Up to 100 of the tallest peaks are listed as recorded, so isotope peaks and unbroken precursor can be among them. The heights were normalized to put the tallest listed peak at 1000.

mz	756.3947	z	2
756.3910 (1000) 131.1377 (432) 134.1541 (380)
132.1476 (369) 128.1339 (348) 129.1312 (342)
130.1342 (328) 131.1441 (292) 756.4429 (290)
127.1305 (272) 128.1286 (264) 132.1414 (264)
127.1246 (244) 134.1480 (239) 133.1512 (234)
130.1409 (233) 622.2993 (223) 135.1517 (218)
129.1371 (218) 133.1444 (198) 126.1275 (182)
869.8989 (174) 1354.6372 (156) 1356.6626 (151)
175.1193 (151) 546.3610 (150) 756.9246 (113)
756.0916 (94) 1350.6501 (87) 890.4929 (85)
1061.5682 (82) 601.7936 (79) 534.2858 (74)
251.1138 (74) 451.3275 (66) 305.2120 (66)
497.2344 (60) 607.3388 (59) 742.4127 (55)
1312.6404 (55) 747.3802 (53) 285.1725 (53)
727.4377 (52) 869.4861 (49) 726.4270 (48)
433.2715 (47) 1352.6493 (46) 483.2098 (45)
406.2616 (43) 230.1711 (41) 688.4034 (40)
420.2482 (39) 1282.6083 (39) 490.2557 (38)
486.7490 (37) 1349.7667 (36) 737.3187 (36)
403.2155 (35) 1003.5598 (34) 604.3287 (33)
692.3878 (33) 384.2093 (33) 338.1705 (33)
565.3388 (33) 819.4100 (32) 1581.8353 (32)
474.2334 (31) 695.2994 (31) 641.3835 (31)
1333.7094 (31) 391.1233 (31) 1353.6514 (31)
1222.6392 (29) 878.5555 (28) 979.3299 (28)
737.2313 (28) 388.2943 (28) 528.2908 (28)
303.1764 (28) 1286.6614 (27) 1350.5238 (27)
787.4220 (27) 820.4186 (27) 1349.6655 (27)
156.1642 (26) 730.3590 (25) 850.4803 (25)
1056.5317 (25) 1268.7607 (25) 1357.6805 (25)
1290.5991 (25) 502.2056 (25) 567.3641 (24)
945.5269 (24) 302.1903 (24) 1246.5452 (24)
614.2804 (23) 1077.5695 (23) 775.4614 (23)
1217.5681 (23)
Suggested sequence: (+304.21)-QLTQDMSTQR
P(correct): 0.99
Mods: a TMTpro tag on the N-terminus
Mass error: +0.9 ppm
Intensity explained: 67%
Cleavages seen: 6 of 9
Source protein: Serine/threonine-protein kinase SMG1 (SMG1, Q96Q15)
Position in protein: 3378-3387
Precursor neutral mass: 1510.775 Da
What each peak is:
  126.1275 tag reporter
  127.1246 tag reporter
  127.1305 tag reporter
  128.1286 tag reporter
  128.1339 tag reporter
  129.1312 tag reporter
  129.1371 tag reporter
  130.1342 tag reporter
  130.1409 tag reporter
  131.1377 tag reporter
  131.1441 tag reporter
  132.1414 tag reporter
  132.1476 tag reporter
  133.1444 tag reporter
  133.1512 tag reporter
  134.1480 tag reporter
  134.1541 tag reporter
  135.1517 tag reporter
  175.1193 y1
  303.1764 y2
  305.2120 intact tag
  433.2715 b1
  474.2334 y4-NH3
  546.3610 b2
  622.2993 y5
  737.3187 y6
  747.3802 prec-H2O 2+
  756.3910 prec 2+
  775.4614 b4
  890.4929 b5

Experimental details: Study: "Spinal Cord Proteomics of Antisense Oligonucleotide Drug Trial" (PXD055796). The biological source of the sample is Homo sapiens. Proteolysis was carried out with trypsin. MS instrument: Orbitrap Astral | fragmentation: HCD.